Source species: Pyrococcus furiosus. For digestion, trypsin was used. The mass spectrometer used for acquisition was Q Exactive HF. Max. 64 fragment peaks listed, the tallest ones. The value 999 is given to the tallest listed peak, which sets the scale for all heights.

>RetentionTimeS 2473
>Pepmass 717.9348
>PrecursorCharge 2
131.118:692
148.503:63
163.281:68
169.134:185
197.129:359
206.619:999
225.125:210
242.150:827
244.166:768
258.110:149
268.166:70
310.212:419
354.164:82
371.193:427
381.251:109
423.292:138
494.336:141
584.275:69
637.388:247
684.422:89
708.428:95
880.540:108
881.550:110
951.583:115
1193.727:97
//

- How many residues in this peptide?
  Peptide length = 13 residues.

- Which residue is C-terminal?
  The residue is lysine (K).

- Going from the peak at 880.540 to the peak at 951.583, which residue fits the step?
  Gap of 71.043 observed, consistent with residue mass 71.037 for alanine (A).

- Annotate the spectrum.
  - y(2) +PK, 244.166
- y(6), 684.422
- y(8) +PV, 880.540
- y(9) +A, 951.583
- y(11) +EI, 1193.727
- b(2) +LQ, 242.150
- b(3) +E, 371.193
- b(2)-NH3, 225.125
- b(3)-NH3, 354.164
- int(PV-CO), 169.134
- int(PV), 197.129
- int(QE), 258.110
- int(APV), 268.166
- int(PVI), 310.212
- int(IAPV), 381.251
- int(PVIIVD), 637.388
- y(8)+i, 881.550

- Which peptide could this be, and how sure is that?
  LQEIAPVIIVDPK [very high]

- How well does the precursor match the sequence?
  theoretical_mz=717.9320; error=+4.0 ppm.

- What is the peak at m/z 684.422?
  m/z: 684.422 | Ion: y(6) | Description: the last 6 residues (IIVDPK), charge 1+